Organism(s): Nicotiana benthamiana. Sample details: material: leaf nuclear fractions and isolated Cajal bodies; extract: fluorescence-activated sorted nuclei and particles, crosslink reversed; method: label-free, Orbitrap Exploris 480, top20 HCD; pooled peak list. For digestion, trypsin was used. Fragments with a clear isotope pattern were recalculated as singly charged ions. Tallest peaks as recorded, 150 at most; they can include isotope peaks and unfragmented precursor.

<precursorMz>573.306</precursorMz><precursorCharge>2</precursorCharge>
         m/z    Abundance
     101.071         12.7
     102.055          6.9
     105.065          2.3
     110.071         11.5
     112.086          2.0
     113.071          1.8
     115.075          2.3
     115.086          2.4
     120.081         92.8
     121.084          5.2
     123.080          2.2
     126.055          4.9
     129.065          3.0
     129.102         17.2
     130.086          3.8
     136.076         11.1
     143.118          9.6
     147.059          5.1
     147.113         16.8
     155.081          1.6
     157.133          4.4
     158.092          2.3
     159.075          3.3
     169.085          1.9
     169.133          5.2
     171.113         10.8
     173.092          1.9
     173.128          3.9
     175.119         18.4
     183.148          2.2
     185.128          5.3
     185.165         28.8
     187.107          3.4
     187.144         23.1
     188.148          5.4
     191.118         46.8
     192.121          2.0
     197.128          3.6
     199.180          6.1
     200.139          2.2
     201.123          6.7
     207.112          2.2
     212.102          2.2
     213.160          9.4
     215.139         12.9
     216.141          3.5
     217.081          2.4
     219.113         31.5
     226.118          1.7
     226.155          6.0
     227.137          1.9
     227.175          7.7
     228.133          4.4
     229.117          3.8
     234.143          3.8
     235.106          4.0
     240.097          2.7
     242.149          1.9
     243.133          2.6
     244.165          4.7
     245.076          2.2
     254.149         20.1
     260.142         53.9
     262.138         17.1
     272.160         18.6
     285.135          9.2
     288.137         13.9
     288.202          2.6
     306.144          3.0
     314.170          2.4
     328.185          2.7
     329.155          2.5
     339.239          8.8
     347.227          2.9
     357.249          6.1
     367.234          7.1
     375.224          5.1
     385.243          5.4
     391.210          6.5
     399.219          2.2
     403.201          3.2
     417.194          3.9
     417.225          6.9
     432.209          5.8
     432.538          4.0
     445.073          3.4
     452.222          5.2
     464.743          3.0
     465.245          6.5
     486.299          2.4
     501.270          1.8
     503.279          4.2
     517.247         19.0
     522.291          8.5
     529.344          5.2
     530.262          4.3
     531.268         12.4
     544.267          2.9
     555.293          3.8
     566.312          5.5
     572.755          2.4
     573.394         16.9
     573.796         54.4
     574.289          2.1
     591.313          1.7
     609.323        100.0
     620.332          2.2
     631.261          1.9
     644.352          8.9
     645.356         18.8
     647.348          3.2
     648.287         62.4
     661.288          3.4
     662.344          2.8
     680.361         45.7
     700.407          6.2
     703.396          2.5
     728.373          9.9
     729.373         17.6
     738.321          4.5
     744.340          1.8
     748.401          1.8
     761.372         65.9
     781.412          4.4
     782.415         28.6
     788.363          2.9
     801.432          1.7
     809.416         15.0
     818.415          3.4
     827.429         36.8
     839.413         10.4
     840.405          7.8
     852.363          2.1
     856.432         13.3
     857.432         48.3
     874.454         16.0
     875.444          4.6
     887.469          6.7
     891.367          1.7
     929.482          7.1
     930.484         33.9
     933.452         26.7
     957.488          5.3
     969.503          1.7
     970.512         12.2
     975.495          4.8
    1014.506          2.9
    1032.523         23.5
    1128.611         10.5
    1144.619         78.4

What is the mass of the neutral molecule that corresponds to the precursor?
Result 1144.597 Da; calc: (m/z − 1.00728) × 2.

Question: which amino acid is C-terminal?
R, that is, arginine.

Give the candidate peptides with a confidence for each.
LGTLLMNNNR
Reliability: firm, 99%

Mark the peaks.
[(175.119, "y1"), (403.201, "y3"), (517.247, "y4"), (648.287, "y5"), (761.372, "y6"), (874.454, "y7"), (975.495, "y8"), (1032.523, "y9"), (171.113, "b2"), (272.160, "b3"), (385.243, "b4"), (158.092, "y1-NH3"), (631.261, "y5-NH3"), (744.340, "y6-NH3"), (857.432, "y7-NH3"), (957.488, "y8-H2O"), (1014.506, "y9-H2O"), (254.149, "b3-H2O"), (367.234, "b4-H2O"), (143.118, "a2"), (244.165, "a3"), (357.249, "a4"), (112.086, "Imm-R-NH3")]

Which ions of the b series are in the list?
b2, b3 and b4.